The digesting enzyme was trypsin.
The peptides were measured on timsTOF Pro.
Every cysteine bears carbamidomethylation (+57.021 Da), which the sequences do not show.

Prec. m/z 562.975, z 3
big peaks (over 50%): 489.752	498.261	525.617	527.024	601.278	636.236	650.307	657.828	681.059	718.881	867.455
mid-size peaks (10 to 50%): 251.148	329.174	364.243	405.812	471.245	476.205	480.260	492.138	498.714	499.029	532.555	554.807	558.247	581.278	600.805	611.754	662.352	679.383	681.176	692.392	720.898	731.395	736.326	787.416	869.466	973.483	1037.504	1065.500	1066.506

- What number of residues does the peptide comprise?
  It has 14 residues.

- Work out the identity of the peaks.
  867.455 (y7+); 498.261 (y8++ +Q); 554.807 (y9++ +L); 662.352 (y11++ +SQ); 718.881 (y12++ +I); 787.416 (y13++ +H); 251.148 (b2+ +LH); 692.392 (b6+); 600.805 (b10++); 657.828 (b11++ +N); 489.752 (y8-NH3++)

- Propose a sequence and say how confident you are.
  {"LHISQLQHENNILK": "almost certain"}